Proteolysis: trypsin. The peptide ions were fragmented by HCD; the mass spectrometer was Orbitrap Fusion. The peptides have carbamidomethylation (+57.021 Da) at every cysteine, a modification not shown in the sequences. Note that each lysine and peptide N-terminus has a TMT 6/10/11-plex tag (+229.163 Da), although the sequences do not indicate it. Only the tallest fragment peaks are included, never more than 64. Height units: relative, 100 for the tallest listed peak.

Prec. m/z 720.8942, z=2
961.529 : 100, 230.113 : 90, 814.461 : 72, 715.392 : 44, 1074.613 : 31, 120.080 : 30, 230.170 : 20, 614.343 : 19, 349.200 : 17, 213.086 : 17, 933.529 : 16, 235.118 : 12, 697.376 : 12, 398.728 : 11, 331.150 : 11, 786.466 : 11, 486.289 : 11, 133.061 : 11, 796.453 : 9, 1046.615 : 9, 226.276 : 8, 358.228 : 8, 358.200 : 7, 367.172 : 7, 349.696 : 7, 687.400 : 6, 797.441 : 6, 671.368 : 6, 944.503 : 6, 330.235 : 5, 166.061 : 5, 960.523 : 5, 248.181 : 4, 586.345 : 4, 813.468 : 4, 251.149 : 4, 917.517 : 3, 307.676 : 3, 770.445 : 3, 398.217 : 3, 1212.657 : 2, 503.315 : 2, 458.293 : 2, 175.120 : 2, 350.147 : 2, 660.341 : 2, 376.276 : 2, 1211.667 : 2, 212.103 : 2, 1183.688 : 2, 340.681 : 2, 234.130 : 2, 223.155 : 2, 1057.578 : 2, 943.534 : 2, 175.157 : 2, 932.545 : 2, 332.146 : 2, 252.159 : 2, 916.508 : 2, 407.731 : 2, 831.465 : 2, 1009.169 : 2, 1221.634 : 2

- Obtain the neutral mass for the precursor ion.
  It comes to 1439.774 Da, via (m/z − 1.00728) × 2.

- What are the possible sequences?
  QQQTVFIHPN
Match probability: 0.99

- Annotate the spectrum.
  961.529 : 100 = b6, 230.113 : 90 = y2, 814.461 : 72 = b5, 715.392 : 44 = b4, 1074.613 : 31 = b7, 120.080 : 30 = immonium F, 230.170 : 20 = tag ion, 614.343 : 19 = b3, 349.200 : 17 = n/a, 213.086 : 17 = y2-NH3, 933.529 : 16 = a6, 235.118 : 12 = internal-HP, 697.376 : 12 = b4-H2O, 398.728 : 11 = n/a, 331.150 : 11 = n/a, 786.466 : 11 = a5, 486.289 : 11 = b2, 133.061 : 11 = y1, 796.453 : 9 = b5-H2O, 1046.615 : 9 = a7, 226.276 : 8 = n/a, 358.228 : 8 = b1, 358.200 : 7 = n/a, 367.172 : 7 = y3, 349.696 : 7 = n/a, 687.400 : 6 = a4, 797.441 : 6 = b5-NH3, 671.368 : 6 = n/a, 944.503 : 6 = b6-NH3, 330.235 : 5 = a1, 166.061 : 5 = n/a, 960.523 : 5 = n/a, 248.181 : 4 = n/a, 586.345 : 4 = a3, 813.468 : 4 = n/a, 251.149 : 4 = internal-IH, 917.517 : 3 = n/a, 307.676 : 3 = n/a, 770.445 : 3 = n/a, 398.217 : 3 = internal-FIH, 1212.657 : 2 = n/a, 503.315 : 2 = n/a, 458.293 : 2 = a2, 175.120 : 2 = n/a, 350.147 : 2 = y3-NH3, 660.341 : 2 = n/a, 376.276 : 2 = n/a, 1211.667 : 2 = b8, 212.103 : 2 = y2-H2O, 1183.688 : 2 = n/a, 340.681 : 2 = n/a, 234.130 : 2 = n/a, 223.155 : 2 = internal-IH-CO, 1057.578 : 2 = b7-NH3, 943.534 : 2 = n/a, 175.157 : 2 = n/a, 932.545 : 2 = n/a, 332.146 : 2 = n/a, 252.159 : 2 = n/a, 916.508 : 2 = n/a, 407.731 : 2 = n/a, 831.465 : 2 = n/a, 1009.169 : 2 = n/a, 1221.634 : 2 = n/a

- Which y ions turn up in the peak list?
  y1, y2 and y3.

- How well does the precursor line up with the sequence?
  Expected m/z 720.8935; deviation +1.0 ppm.

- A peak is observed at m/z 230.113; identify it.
  m/z 230.113 is assigned as y2, that is, the last 2 residues (PN), charge 1+.

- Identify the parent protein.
  Pre-mRNA-splicing factor ATP-dependent RNA helicase DHX16 (DHX16, O60231), residues 964 to 973.